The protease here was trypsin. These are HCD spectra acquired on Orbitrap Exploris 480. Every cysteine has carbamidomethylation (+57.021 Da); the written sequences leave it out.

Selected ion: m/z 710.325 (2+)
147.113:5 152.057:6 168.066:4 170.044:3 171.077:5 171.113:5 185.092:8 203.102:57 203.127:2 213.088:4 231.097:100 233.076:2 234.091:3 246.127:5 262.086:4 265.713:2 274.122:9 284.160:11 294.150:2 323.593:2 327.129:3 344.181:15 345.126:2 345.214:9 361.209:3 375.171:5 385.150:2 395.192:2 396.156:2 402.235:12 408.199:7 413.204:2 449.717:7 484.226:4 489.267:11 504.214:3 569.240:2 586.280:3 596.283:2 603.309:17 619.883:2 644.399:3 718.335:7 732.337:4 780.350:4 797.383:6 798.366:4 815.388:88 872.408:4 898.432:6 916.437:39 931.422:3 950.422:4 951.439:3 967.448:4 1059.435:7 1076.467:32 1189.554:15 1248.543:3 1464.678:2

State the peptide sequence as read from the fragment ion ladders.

A precursor at m/z 710.325 with charge 2+ means a neutral mass of 1418.635 Da.

y ladder as read from the C-terminus, with water plus a proton (19.018) as the base:
y1 147.113: +128.095 = K
y3 345.214: +198.101 = a gap, perhaps P + T
y4 402.235: +57.021 = G
y5 489.267: +87.032 = S
y6 603.309: +114.042 = N
y7 718.335: +115.026 = D
y8 815.388: +97.053 = P
y9 916.437: +101.049 = T
y10 1076.467: +160.030 = C(+57.02)
y11 1189.554: +113.087 = L/I
Intact peptide (MH+) less the final y ion: 230.09 = a gap, perhaps E + T

b ladder, starting at 1.007 for a proton, read from the N-terminus:
b2 231.097: +230.090 = a gap, perhaps E + T, or M + V
b3 344.181: +113.084 = L/I
b4 504.214: +160.033 = C(+57.02)

Combined: <gap 230.090>LCTPDNSG<gap 198.101>K. These steps give only the mass of each gap. Leu and Ile weigh the same, so both are written L.

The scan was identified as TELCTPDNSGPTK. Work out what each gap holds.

The gap of 230.090 is TE, calculated 230.090.
The gap of 198.101 is PT, calculated 198.100.
Whole peptide: calculated 1418.635 Da, measured 1418.635.

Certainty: confident
Assigned peaks: 147.11 [y1], 203.10 [a2], 213.09 [b2-H2O], 231.10 [b2], 234.09 [internal-CT-CO], 246.13 [internal-LC-CO], 262.09 [internal-CT], 274.12 [internal-LC], 327.13 [internal-PDN], 344.18 [b3], 345.21 [y3], 375.17 [internal-LCT], 402.24 [y4], 408.20 [y8++], 449.72 [y9-H2O++], 489.27 [y5], 504.21 [b4], 586.28 [y6-NH3], 603.31 [y6], 718.34 [y7], 797.38 [y8-H2O], 798.37 [y8-NH3], 815.39 [y8], 898.43 [y9-H2O], 916.44 [y9], 1059.44 [y10-NH3], 1076.47 [y10], 1189.55 [y11]